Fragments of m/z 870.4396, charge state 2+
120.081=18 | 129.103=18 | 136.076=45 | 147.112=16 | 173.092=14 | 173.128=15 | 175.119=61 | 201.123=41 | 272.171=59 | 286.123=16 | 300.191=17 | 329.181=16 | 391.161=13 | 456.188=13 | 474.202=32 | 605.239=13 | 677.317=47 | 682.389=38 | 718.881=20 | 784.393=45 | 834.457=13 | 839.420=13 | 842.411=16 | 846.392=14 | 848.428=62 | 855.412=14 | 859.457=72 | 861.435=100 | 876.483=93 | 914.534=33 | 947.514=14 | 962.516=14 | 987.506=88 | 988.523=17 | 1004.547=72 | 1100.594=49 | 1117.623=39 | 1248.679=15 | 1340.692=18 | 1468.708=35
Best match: ATMSTMLGAPGFFRPR
Certainty: very high, 99%
Also possible: none found
Calculated mass: 1738.8647 Da; Backbone bonds with an ion: 10 of 15; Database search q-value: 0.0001; Taxon: Paracoccus denitrificans; Observed mass: 1738.865 Da
What each peak is:
| m/z | ion |
|---|---|
| 175.119 | y1 |
| 272.171 | y2 |
| 876.483 | y7 |
| 947.514 | y8 |
| 1004.547 | y9 |
| 1117.623 | y10 |
| 1248.679 | y11 |
| 718.881 | y13 2+ |
| 784.393 | y14 2+ |
| 173.092 | b2 |
| 391.161 | b4 |
| 1468.708 | b14 |
| 859.457 | y7-NH3 |
| 987.506 | y9-NH3 |
| 1100.594 | y10-NH3 |
| 286.123 | b3-H2O |
| 474.202 | b5-H2O |
| 605.239 | b6-H2O |
| 846.392 | b9-H2O |
| 861.435 | prec-H2O 2+ |
| 120.081 | imm F |

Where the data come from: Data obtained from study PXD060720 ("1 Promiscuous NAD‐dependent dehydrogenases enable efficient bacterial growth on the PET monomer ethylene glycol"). Sample from Paracoccus denitrificans SD1. Conditions of this sample: material: cells. Digestion: trypsin. MS2 spectra: HCD, acquired on Orbitrap Exploris 480.